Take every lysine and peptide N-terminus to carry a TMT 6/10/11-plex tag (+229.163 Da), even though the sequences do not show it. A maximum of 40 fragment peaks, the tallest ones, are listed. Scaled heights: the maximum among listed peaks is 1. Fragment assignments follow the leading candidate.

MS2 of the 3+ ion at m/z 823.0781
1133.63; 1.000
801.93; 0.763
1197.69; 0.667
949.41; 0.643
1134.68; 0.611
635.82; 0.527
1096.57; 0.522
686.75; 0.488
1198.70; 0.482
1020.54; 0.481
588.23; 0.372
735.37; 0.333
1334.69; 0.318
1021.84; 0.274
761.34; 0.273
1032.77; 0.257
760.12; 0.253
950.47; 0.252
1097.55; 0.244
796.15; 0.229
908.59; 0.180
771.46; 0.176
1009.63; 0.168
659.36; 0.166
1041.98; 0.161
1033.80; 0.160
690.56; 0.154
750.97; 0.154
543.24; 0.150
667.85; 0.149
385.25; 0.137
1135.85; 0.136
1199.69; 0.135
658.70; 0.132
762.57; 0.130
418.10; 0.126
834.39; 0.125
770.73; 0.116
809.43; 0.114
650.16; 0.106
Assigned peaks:
385.25: y3
543.24: y5
690.56: y6
761.34: y7
908.59: y8
1009.63: y9
1096.57: y10
1197.69: y11
1334.69: y12
667.85: y12²⁺
760.12: y14²⁺
588.23: b4
735.37: b5
834.39: b6
949.41: b7
1020.54: b8
1133.63: b9
635.82: b10²⁺
686.75: b11²⁺
1041.98: b18²⁺
750.97: y14-H2O²⁺
771.46: b13-H2O²⁺
950.47: b7+i
1097.55: y10+i
1134.68: b9+i
1198.70: y11+i
Leading candidate: GDADFVDAIHTSTFAM(ox)GTPIR
Probability: 99%
Mods: oxidation on M16
Precursor error: +2.9 ppm
Explained intensity: 76%
Bond coverage: 14 of 20
Neutral mass: 2466.212 Da

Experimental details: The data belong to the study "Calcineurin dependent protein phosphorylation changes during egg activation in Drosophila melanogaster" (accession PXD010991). The analysed material came from Drosophila melanogaster. 500-600 oocytes or eggs homogenized, alkylated, acetone-precipitated, trypsin digested, TMT10plex labelled, pooled; high-pH reversed-phase fractionation or TiO2 phosphopeptide enrichment; nanoLC C18 on Orbitrap Fusion, HCD MS2 (global) or MSA SPS-MS3 / neutral-loss-triggered MS3 (phospho). Recorded for this sample: material: mature oocytes and activated unfertilized eggs (mixed in TMT set); extract: global proteome (high-pH reversed-phase fractions combined); mixed conditions: control and calcineurin-perturbed germline, oocyte and activated egg. Digestion: trypsin. The mass spectrometer was Orbitrap Fusion. The fragment scans are low resolution (about ±0.5 m/z).